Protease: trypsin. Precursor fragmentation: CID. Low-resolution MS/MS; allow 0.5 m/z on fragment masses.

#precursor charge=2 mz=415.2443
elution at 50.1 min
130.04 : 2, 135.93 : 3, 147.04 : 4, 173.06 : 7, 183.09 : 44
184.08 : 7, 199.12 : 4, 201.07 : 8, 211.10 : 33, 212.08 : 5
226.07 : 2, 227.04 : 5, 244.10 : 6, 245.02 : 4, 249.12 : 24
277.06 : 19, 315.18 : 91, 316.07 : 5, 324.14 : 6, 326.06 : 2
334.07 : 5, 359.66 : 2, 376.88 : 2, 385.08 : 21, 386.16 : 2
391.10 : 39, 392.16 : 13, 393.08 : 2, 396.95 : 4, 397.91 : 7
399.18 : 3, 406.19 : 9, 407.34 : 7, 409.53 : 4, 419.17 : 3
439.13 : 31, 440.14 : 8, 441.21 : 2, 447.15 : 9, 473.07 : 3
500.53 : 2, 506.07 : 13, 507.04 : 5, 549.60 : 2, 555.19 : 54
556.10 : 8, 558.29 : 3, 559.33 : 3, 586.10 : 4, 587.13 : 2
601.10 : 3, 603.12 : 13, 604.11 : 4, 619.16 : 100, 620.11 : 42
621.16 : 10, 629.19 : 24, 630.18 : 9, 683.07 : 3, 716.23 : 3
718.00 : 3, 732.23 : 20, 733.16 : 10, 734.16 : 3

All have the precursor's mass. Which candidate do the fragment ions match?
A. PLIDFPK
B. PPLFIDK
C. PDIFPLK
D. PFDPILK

(A)

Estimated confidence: very high
Peak labels:
- 619.16: y5
- 183.09: a2
- 620.11: y5 13C
- 391.10: y3
- 211.10: b2
- 439.13: b4
- 732.23: y6
- 392.16: y3 13C
- 506.07: y4
- 733.16: y6 13C
- 406.19: precursor-H2O++
- 440.14: b4 13C
- 324.14: b3
- 244.10: y2
- 507.04: y4 13C
- 227.04: y2-NH3
- 586.10: b5
- 147.04: y1
- 601.10: y5-H2O
- 226.07: y2-H2O
- 130.04: y1-NH3